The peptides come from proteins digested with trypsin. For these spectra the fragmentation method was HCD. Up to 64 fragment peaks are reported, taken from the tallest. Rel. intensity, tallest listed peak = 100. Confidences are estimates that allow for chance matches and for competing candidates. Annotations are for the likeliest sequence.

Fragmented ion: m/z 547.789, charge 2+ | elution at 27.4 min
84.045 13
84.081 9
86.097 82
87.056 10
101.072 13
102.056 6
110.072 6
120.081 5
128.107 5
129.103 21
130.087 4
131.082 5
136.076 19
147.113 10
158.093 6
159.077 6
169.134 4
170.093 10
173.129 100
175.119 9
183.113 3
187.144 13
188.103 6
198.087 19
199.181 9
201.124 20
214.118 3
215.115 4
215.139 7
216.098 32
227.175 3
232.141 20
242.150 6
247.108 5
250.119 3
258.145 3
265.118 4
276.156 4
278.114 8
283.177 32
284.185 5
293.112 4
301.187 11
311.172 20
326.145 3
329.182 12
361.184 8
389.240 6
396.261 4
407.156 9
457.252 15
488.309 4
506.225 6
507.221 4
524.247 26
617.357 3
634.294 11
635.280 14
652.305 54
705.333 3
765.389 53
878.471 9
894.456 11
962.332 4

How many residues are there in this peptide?
It contains 9 residues.

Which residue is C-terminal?
K, that is, lysine.

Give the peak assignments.
147.113 (y1+) | 276.156 (y2+) | 389.240 (y3+) | 488.309 (y4+) | 617.357 (y5+) | 894.456 (y7+) | 201.124 (b2+) | 129.103 (y1-H2O+) | 130.087 (y1-NH3+) | 258.145 (y2-H2O+) | 183.113 (b2-H2O+) | 173.129 (a2+) | 407.156 (int NYE) | 506.225 (int VNYE) | 84.045 (imm E-H2O) | 84.081 (imm K-NH3) | 86.097 (imm L/I) | 87.056 (imm N) | 102.056 (imm E) | 136.076 (imm Y)

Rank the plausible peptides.
- TVNYEVIEK (prob. 95%)
Looks chimeric with: GGTLIQYEGR/2 at m/z 547.29, with 175.119 (y1+) | 216.098 (b3+) | 232.141 (y2+) | 329.182 (b4+) | 361.184 (y3+) | 524.247 (y4+) | 652.305 (y5+) | 765.389 (y6+) | 878.471 (y7+)